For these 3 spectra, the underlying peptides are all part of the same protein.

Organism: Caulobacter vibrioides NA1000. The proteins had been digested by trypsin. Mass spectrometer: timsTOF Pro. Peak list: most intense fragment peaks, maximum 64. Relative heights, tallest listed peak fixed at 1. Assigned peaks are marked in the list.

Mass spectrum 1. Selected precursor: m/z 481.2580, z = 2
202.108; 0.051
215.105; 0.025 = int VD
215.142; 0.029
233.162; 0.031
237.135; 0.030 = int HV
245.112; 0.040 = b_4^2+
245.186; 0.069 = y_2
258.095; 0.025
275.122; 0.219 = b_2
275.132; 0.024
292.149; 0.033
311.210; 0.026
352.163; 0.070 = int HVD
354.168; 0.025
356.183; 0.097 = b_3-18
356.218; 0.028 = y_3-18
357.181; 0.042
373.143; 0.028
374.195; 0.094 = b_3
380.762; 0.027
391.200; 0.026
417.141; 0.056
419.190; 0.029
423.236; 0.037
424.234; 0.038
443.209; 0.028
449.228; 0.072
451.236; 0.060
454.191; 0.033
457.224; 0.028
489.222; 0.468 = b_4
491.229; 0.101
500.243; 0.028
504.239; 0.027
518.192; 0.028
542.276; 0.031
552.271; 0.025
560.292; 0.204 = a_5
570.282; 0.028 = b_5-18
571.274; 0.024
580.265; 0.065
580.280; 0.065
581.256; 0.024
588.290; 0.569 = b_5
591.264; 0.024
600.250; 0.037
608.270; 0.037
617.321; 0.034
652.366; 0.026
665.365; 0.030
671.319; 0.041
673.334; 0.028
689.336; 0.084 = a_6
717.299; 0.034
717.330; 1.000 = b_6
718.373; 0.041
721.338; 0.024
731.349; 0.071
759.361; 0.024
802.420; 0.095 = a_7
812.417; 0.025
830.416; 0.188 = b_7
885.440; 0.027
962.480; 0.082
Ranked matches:
1. HHVDVELI	0.99

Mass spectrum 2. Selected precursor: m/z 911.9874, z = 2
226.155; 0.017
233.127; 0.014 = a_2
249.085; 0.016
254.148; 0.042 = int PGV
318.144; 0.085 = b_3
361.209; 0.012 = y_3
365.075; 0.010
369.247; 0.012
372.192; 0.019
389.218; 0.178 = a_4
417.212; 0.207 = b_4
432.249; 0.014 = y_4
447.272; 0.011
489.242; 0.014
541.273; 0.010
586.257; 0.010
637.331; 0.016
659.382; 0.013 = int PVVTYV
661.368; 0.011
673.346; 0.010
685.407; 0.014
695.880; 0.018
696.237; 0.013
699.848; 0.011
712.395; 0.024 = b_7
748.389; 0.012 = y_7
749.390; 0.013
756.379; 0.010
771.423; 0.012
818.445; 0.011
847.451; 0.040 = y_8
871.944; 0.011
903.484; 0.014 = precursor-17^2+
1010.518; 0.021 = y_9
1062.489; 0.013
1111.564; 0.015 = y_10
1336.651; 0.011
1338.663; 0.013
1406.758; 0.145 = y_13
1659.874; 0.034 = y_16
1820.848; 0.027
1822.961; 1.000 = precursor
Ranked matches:
1. YPGVPVVTYVNTTADVK	0.99

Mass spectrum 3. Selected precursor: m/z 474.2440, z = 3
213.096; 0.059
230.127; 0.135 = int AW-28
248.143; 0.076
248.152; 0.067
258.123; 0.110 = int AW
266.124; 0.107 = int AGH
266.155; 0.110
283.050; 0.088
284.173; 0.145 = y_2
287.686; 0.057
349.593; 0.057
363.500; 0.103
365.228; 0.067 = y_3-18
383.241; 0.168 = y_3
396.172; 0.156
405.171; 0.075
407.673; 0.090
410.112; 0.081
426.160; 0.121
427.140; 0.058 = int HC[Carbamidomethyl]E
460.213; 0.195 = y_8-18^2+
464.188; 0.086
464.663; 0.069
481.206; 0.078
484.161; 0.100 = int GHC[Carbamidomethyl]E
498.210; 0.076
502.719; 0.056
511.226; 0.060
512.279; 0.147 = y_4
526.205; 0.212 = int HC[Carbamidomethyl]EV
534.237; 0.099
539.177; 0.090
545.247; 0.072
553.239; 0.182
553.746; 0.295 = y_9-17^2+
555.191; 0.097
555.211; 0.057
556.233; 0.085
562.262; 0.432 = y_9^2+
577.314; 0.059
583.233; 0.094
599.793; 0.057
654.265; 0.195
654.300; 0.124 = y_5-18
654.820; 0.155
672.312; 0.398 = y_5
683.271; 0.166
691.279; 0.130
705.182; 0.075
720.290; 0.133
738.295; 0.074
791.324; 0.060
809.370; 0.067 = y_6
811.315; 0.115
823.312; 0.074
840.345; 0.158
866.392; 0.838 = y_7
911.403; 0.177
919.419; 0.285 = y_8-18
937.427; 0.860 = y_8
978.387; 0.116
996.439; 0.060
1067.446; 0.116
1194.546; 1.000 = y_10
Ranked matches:
1. IIAWAGHC[Carbamidomethyl]EVHK	0.99

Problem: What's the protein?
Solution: Quinolinate synthase (nadA, B8H2F3).

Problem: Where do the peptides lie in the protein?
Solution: YPGVPVVTYVNTTADVK (145-161), IIAWAGHCEVHK (209-220), HHVDVELI (360-367).

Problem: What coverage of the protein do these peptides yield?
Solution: 10% of the sequence (37 out of 367 residues).